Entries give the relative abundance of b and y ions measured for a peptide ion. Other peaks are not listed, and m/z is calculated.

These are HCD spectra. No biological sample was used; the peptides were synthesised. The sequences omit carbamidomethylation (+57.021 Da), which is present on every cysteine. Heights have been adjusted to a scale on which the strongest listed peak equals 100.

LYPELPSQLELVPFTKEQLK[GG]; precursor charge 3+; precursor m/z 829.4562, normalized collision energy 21
1105.607   100% "y18²⁺"
1104.605   35% "y8"
552.806   33% "y8²⁺"
277.155   27% "b2"
936.017   23% "y15²⁺"
504.280   12% "y7²⁺"
1007.552   10% "y7"
616.334   8% "b5"
261.156   6% "y1"
992.559   6% "y16²⁺"
602.340   4% "y9²⁺"
1057.064   4% "b18²⁺"
374.240   2% "y2"
1170.604   2% "b10"
1283.688   2% "b11"

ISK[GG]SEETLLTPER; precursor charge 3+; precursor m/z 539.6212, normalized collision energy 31
615.346   100% "y5"
502.262   98% "y4"
401.214   62% "y3"
889.426   31% "b7"
1002.510   20% "b8"
728.430   19% "y6"
175.119   14% "y1"
829.478   9% "y7"
788.378   8% "b6"
251.635   7% "y4²⁺"
445.217   6% "b7²⁺"
201.123   5% "b2"
443.261   5% "b3"
752.386   4% "y12²⁺"
1174.595   4% "y10"
304.162   3% "y2"
330.172   3% "b5²⁺"
479.764   3% "y8²⁺"
308.177   2% "y5²⁺"

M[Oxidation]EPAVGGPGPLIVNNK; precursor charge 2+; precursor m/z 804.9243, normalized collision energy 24
666.885   100% "y14²⁺"
1065.605   44% "y11"
544.244   24% "b5"
277.085   15% "b2"
474.267   15% "y4"
445.175   12% "b4"
951.562   12% "y9"
1332.763   12% "y14"
375.199   11% "y3"
1008.584   10% "y10"
1164.674   9% "y12"
658.286   7% "b7"
601.265   6% "b6"
1135.582   5% "b12"
587.351   4% "y5"
261.156   3% "y2"
797.488   3% "y7"
1234.650   3% "b13"
374.138   2% "b3"
582.840   2% "y12²⁺"
1022.498   2% "b11"
1235.711   2% "y13"

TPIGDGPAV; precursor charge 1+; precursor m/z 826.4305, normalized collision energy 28
484.240   100% "b5"
515.246   82% "y6"
541.262   60% "b6"
709.352   56% "b8"
725.383   52% "y8"
286.176   48% "y3"
343.198   36% "y4"
628.330   30% "y7"
369.213   25% "b4"
199.108   20% "b2"
312.192   20% "b3"
458.225   14% "y5"
638.314   8% "b7"
189.123   2% "y2"

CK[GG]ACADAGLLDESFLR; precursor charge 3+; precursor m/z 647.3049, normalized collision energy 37
766.373   100% "y6"
879.457   70% "y7"
651.346   57% "y5"
522.303   32% "y4"
948.366   26% "b8"
175.119   21% "y1"
1049.563   18% "y9"
474.213   9% "b3"
410.657   8% "b6²⁺"
820.308   8% "b6"
992.541   8% "y8"
403.176   7% "b2"
435.271   6% "y3"
705.281   6% "b5"
1061.450   6% "b9"
288.203   5% "y2"
474.687   4% "b8²⁺"
1120.600   4% "y10"
446.176   3% "b7²⁺"
531.229   3% "b9²⁺"
634.244   3% "b4"
891.345   3% "b7"

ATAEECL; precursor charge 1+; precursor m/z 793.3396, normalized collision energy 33
292.133   100% "y2"
373.172   43% "b4"
502.214   26% "b5"
173.092   22% "b2"
421.175   17% "y3"
132.102   9% "y1"

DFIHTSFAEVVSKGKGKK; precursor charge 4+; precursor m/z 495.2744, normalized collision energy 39
732.473   100% "y7"
416.274   71% "y8²⁺"
517.346   70% "y5"
147.113   58% "y1"
831.541   49% "y8"
366.740   48% "y7²⁺"
465.808   45% "y9²⁺"
645.441   29% "y6"
513.246   25% "b4"
530.330   25% "y10²⁺"
565.848   22% "y11²⁺"
701.325   22% "b6"
332.229   21% "y3"
614.293   21% "b5"
263.103   19% "b2"
930.609   15% "y9"
323.224   13% "y6²⁺"
534.970   11% "y15³⁺"
460.324   10% "y4"
848.394   9% "b7"
275.208   8% "y2"
919.431   8% "b8"
682.898   7% "y13²⁺"
1048.473   6% "b9"
801.952   5% "y15²⁺"
1059.652   5% "y10"

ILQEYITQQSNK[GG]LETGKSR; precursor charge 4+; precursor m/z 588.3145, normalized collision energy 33
795.913   100% "y13²⁺"
677.358   85% "y6"
548.315   68% "y5"
617.331   67% "y10²⁺"
790.442   60% "y7"
447.267   38% "y4"
227.175   37% "b2"
681.360   34% "y11²⁺"
262.151   25% "y2"
852.455   24% "y14²⁺"
745.390   22% "y12²⁺"
1233.655   21% "y10"
647.340   20% "b5"
933.987   20% "y15²⁺"
516.793   19% "y8²⁺"
573.815   18% "y9²⁺"
484.277   15% "b4"
175.119   14% "y1"
355.234   14% "b3"
998.508   13% "y16²⁺"
1032.580   12% "y8"
1146.623   12% "y9"
746.389   10% "y18³⁺"
1361.713   10% "y11"
274.661   7% "y5²⁺"
390.246   7% "y3"
395.725   7% "y7²⁺"
530.945   7% "y13³⁺"
760.424   5% "b6"
339.182   3% "y6²⁺"
568.639   3% "y14³⁺"

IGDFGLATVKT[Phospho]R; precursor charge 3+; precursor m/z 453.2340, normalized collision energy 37
175.119   100% "y1"
171.113   82% "b2"
755.381   37% "y6"
490.230   36% "b5"
286.140   29% "b3"
684.344   19% "y5"
378.194   13% "y6²⁺"
583.296   11% "y4"
433.208   8% "b4"
925.487   8% "y8"